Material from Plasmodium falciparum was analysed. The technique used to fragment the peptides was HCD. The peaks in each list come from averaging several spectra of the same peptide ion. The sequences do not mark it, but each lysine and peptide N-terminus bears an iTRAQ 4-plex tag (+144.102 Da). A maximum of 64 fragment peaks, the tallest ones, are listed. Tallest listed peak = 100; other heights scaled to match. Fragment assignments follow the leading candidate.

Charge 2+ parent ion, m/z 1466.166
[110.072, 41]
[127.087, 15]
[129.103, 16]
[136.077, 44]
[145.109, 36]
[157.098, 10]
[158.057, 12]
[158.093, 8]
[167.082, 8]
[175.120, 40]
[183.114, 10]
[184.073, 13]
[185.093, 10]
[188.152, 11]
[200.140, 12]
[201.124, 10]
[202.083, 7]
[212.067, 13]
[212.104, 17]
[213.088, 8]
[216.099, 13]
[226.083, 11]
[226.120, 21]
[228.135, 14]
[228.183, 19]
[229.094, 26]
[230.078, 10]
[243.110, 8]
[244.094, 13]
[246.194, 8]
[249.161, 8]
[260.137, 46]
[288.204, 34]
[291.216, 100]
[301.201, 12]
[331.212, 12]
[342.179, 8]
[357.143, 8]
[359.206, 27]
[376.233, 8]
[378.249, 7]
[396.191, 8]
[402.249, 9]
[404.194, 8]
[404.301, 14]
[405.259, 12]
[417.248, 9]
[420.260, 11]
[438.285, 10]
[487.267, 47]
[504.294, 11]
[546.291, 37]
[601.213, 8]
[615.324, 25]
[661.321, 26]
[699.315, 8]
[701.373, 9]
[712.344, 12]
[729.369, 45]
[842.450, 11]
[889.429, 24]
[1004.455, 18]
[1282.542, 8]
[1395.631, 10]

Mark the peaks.
175.120 y1 +R | 288.204 y2 +I | 417.248 y3 +E | 546.291 y4 +E | 661.321 y5 +D | 889.429 y7 +ID | 1004.455 y8 +D | 1282.542 y10 +YD | 1395.631 y11 +I | 260.137 b1 +D | 359.206 b2 +V | 487.267 b3 +Q | 615.324 b4 +Q | 729.369 b5 +N | 842.450 b6 +I | 158.093 y1-NH3 | 712.344 b5-NH3 | 331.212 a2 | 701.373 a5 | 183.114 internal IS-H2O | 184.073 internal SN-H2O | 200.140 internal VQ-CO | 201.124 internal IS | 202.083 internal SN | 216.099 internal NT | 228.135 internal VQ | 229.094 internal NN | 243.110 internal QN | 136.077 Imm-Y | 145.109 cleaved tag

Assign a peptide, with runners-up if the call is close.
DVQQNISNNTYDIYDDIDDEEIR
Posterior probability: 99%

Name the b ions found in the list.
b1, b2, b3, b4, b5 and b6.

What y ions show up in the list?
y1, y2, y3, y4, y5, y7, y8, y10 and y11.

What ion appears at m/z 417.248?
mz=417.248; ion=y3; description=the last 3 residues (EIR), charge 1+